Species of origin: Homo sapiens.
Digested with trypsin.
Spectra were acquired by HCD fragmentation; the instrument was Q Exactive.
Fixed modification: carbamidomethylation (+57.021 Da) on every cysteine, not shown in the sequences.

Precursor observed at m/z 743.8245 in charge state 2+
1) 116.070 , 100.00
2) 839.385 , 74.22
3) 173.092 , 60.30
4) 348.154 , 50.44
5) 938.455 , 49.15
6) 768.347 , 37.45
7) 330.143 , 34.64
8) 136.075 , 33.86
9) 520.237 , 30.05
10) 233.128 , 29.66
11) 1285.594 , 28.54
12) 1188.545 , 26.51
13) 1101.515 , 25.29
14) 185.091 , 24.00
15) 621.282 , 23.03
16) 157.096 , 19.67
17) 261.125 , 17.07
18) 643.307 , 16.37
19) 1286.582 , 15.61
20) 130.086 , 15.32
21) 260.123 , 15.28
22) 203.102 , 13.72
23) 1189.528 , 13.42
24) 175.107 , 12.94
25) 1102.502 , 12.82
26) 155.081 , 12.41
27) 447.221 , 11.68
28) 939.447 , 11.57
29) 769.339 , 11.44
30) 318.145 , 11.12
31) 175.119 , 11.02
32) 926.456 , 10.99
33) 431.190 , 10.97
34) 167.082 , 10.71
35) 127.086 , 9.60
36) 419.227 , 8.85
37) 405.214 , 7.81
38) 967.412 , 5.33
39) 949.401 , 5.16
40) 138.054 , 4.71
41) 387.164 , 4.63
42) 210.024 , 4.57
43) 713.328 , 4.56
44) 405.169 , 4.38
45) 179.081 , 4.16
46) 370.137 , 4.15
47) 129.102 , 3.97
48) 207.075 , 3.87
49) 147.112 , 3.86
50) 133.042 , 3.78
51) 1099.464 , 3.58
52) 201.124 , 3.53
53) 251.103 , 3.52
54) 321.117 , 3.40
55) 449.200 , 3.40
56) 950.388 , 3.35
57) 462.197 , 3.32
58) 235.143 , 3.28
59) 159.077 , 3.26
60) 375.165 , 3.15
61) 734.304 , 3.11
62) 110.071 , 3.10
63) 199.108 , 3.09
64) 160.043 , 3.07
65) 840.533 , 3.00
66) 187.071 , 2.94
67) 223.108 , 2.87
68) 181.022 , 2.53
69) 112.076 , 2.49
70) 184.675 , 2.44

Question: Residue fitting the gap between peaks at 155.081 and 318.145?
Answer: That is a gap of 163.064, so it matches tyrosine (Y) (residue mass 163.063).

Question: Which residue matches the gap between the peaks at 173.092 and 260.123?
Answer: Measured gap 87.031 versus residue mass 87.032: a match to serine (S).

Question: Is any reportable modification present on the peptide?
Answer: The answer is no.

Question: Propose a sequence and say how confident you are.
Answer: GPYSNPYSTPYSGP - high

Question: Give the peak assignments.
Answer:
116.070	y1+
127.086	a2+
136.075	imm Y
155.081	b2+
173.092	y2+
260.123	y3+
318.145	b3+
330.143	internal PYS-H2O
348.154	internal PYS
375.165	internal NPY
387.164	b4-H2O+
449.200	internal PYST
462.197	internal PYSN
520.237	y5+
621.282	y6+
949.401	b9-H2O+
950.388	b9-NH3+
967.412	b9+

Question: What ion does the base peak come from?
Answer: The signal at m/z 116.070 corresponds to y1+, namely the last residue (P), charge 1+.

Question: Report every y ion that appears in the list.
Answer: y1, y2, y3, y5 and y6.

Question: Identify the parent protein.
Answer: Fibulin-5 (FBLN5, Q9UBX5), residues 78 to 91.